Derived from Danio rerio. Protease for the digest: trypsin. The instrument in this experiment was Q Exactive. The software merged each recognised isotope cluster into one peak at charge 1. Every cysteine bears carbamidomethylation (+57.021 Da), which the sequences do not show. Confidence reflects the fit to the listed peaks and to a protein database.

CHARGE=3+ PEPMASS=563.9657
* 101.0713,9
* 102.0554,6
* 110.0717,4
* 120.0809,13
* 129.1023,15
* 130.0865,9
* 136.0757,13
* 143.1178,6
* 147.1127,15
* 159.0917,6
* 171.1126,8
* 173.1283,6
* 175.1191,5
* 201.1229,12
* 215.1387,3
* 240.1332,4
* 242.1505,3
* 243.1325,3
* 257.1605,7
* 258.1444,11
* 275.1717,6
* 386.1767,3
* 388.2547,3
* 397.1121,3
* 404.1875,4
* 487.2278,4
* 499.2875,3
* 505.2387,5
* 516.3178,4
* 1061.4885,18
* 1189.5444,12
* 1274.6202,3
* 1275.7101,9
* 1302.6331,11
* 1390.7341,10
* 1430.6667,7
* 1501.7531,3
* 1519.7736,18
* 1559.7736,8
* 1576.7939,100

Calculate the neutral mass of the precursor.
1688.875 Da, found by subtracting 1.00728 from the m/z and multiplying the difference by 3.

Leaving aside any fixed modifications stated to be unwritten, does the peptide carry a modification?
No, none.

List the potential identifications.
{"IGEDFIRDLDQLQK": 0.99}

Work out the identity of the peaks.
y13 (1576.79) | y12 (1519.77) | y1 (147.11) | y1-H2O (129.10) | imm F (120.08) | b11 (1302.63) | y2-NH3 (258.14) | y11 (1390.73) | y10 (1275.71) | imm Q (101.07) | y1-NH3 (130.09) | y13-NH3 (1559.77) | b2 (171.11) | y2-H2O (257.16) | y2 (275.17) | a2 (143.12) | imm E (102.06) | y4 (516.32) | int QL (242.15) | y4-NH3 (499.29) | y12-H2O (1501.75) | y3 (388.25)

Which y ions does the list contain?
y1, y2, y3, y4, y10, y11, y12 and y13.